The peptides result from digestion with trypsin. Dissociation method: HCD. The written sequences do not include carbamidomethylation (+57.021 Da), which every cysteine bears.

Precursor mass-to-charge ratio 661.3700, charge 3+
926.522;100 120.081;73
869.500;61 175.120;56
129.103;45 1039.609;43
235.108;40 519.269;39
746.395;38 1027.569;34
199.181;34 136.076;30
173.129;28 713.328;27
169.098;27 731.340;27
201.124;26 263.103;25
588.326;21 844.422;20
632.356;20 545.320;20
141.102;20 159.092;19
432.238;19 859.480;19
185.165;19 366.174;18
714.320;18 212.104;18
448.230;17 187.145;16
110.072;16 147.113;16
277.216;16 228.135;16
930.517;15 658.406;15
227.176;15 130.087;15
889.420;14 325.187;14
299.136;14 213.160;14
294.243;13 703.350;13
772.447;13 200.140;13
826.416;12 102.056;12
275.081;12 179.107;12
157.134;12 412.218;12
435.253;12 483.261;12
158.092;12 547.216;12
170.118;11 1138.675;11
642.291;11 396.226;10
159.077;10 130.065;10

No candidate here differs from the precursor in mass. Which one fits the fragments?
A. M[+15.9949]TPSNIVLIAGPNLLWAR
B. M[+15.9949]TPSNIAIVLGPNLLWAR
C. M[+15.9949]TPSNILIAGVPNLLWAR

Candidate B.

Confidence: 0.99
Annotation: 158.092 is y1-NH3, 159.092 is Imm-W, 175.120 is y1, 299.136 is PSN internal, 325.187 is PNL internal, 412.218 is PSNI internal, 432.238 is y3, 435.253 is y7++, 545.320 is y4, 547.216 is b5, 642.291 is b6-H2O, 658.406 is y5, 713.328 is b7-H2O, 714.320 is b7-NH3, 731.340 is b7, 772.447 is y6, 826.416 is b8-H2O, 844.422 is b8, 869.500 is y7, 926.522 is y8, 1039.609 is y9, 1138.675 is y10